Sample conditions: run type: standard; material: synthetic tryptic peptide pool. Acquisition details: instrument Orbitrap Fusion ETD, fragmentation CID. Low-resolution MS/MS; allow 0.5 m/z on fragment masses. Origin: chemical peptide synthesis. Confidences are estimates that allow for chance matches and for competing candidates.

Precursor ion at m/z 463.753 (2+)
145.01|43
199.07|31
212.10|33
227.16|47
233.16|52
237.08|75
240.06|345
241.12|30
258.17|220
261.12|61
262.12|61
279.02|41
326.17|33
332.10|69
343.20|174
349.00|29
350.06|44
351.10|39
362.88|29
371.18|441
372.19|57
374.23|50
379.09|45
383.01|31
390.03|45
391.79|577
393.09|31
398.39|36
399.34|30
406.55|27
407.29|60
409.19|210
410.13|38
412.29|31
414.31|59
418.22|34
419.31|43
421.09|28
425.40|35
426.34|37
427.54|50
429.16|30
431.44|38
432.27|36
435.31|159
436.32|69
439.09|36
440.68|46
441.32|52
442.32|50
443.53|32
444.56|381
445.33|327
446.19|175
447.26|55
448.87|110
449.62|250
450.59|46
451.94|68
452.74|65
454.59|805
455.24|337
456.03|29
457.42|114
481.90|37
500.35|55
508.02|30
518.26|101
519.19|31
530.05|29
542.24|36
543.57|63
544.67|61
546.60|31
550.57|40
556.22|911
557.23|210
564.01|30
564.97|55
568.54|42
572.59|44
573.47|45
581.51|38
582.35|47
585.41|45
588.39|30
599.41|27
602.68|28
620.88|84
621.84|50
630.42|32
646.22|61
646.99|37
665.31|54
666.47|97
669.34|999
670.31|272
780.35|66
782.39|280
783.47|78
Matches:
  GSIIFFDK	99%
Measured neutral mass: 925.491 Da
Termini: one end was not made by the enzyme
Order not shown by the fragments: none
Explained peaks:
145.01 b2
240.06 b3-H2O
258.17 b3
262.12 y2
343.20 a4
371.18 b4
372.19 b4 isotope
391.79 y6^2+
409.19 y3
410.13 y3 isotope
435.31 y7^2+
454.59 parent-H2O^2+
518.26 b5
519.19 b5 isotope
556.22 y4
557.23 y4 isotope
665.31 b6
669.34 y5
670.31 y5 isotope
780.35 b7
782.39 y6
783.47 y6 isotope